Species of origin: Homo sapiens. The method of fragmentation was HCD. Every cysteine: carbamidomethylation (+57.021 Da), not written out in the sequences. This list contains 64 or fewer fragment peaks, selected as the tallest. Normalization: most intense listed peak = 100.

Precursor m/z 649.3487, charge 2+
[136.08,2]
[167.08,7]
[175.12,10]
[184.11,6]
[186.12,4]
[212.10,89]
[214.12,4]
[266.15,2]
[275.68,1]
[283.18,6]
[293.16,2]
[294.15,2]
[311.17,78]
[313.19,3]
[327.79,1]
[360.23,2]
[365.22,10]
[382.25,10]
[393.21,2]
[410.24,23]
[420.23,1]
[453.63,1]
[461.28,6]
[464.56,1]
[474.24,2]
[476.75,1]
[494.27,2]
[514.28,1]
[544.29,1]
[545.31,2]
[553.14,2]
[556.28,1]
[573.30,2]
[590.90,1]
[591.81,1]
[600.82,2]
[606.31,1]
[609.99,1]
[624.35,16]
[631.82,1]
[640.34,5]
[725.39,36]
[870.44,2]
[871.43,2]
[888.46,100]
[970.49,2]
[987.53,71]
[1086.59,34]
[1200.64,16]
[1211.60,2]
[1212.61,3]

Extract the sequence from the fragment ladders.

Taking the precursor at m/z 649.3487 with its charge of 2+, we get a neutral mass of 1296.683 Da.

Reading the y ions from the C-terminus, with water plus a proton (19.018) as the start:
y1 175.12: +156.10 = R
y3 360.23: +185.11 = a gap, perhaps G + K
y4 461.28: +101.05 = T
y5 624.35: +163.07 = Y
y6 725.39: +101.04 = T
y7 888.46: +163.07 = Y
y8 987.53: +99.07 = V
y9 1086.59: +99.06 = V
y10 1200.64: +114.05 = N
MH+ minus the last y ion: 97.05 = P

Reading from the N-terminal end, the b series starts at a proton (1.007):
b2 212.10: +211.09 = a gap, perhaps N + P
b3 311.17: +99.07 = V
b4 410.24: +99.07 = V
b5 573.30: +163.06 = Y

Partial sequence: PNVVYTYT(185.11 Da)R.

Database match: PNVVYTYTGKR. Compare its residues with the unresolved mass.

Gap 185.11 -> GK (185.116)
The peptide's calculated mass is 1296.683 Da.

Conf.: confident
Peak identities: 175.12 [y(1)], 360.23 [y(3)], 461.28 [y(4)], 624.35 [y(5)], 725.39 [y(6)], 888.46 [y(7)], 987.53 [y(8)], 494.27 [y(8) 2+], 1086.59 [y(9)], 1200.64 [y(10)], 600.82 [y(10) 2+], 212.10 [b(2)], 311.17 [b(3)], 410.24 [b(4)], 573.30 [b(5)], 870.44 [y(7)-H2O], 871.43 [y(7)-NH3], 970.49 [y(8)-NH3], 591.81 [y(10)-H2O 2+], 293.16 [b(3)-H2O], 294.15 [b(3)-NH3], 393.21 [b(4)-NH3], 556.28 [b(5)-NH3], 184.11 [a(2)], 283.18 [a(3)], 382.25 [a(4)], 545.31 [a(5)], 640.34 [parent-H2O 2+], 186.12 [internal-GK], 214.12 [internal-NV], 313.19 [internal-NVV], 136.08 [immonium Y]